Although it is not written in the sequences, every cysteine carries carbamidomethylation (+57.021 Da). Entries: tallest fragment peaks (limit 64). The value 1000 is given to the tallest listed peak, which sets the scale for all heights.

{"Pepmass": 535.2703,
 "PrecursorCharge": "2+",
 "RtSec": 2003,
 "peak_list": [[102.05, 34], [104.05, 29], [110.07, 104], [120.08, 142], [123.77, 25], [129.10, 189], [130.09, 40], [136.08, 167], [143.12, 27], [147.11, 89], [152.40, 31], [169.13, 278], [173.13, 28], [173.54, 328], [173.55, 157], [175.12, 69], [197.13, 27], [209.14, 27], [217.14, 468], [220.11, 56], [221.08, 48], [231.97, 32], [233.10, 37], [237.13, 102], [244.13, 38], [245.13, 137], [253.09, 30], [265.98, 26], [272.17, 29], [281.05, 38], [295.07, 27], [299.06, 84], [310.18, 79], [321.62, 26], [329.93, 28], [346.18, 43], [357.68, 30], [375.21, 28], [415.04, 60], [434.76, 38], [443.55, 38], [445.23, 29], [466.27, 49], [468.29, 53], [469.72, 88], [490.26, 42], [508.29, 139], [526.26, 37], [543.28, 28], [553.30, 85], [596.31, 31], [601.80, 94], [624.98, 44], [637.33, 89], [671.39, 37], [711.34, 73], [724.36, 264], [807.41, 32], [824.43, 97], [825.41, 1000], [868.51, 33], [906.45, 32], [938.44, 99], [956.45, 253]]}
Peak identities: 825.41 = y7; 217.14 = a2; 724.36 = y6; 956.45 = y8; 136.08 = imm(Y); 508.29 = y4; 245.13 = b2; 938.44 = y8-H2O; 637.33 = y5; 469.72 = y8-H2O²⁺; 175.12 = y1; 346.18 = b3; 233.10 = int(MT); 526.26 = p-H2O²⁺; 102.05 = imm(E); 104.05 = imm(M)
Top candidate: IMTSEGLYR
Confidence in the match: 0.99
Next best: none found
Modified residues: none
Chemical formula: C46H76N12O15S
Calculated mass: 1068.5274 Da
Mass error: -1.2 ppm
Matched intensity: 49%
Order taken from the database: G6-Y8

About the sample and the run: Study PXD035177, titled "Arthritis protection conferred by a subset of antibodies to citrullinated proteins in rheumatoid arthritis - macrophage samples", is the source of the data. Taxon: Mus musculus. Recorded for this sample: material: macrophage protein extract; treatment: LPS stimulation overnight; dose: 500 ng/ml LPS; extract: immunoprecipitation with biotinylated monoclonal antibody. Protease: trypsin. Acquisition: HCD on Orbitrap Fusion Lumos.